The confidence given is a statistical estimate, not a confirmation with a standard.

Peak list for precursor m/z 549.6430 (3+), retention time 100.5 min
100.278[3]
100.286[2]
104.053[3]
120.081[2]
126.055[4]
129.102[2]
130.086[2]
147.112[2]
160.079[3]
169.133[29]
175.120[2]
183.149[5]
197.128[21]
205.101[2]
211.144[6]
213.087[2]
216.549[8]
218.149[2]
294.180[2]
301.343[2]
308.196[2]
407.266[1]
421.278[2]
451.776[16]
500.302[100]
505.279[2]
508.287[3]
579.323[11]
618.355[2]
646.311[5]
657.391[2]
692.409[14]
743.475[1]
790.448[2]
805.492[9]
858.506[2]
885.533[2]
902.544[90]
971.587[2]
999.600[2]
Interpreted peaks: 147.112 y1 +K; 743.475 y6; 858.506 y7 +D; 971.587 y8 +L; 657.391 y11^2+ +TQI; 129.102 y1-H2O; 130.086 y1-NH3; 205.101 a2; 104.053 Imm-M
Peptide call: MTTTQILDVVRELK - 90%
Modified residues: none
Chemical formula: C71H127N19O23S
Calculated mass: 1645.9073 Da
Precursor error: -0.1 ppm
Backbone bonds with an ion: 5 of 13
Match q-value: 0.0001
Protein: Protein zyg-11 homolog B (Zyg11b, Q3UFS0)
Residues: 224-237
Taxon: Mus musculus
Precursor neutral mass: 1645.907 Da
Another precursor seems to contribute: VPPLIASFVR [z=2] - 175.120 y1; 197.128 b2; 294.180 b3; 407.266 b4; 508.287 y4; 579.323 y5; 692.409 y6; 805.492 y7; 902.544 y8; 999.600 y9

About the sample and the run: In terms of species, the sample is from Mus musculus. Conditions of this sample: strain: C57BL/10J; extract: SDS lysate, MED FASP LysC and trypsin digest. The sample was digested using trypsin. Instrument used: Q Exactive HF. Fragmentation used: HCD.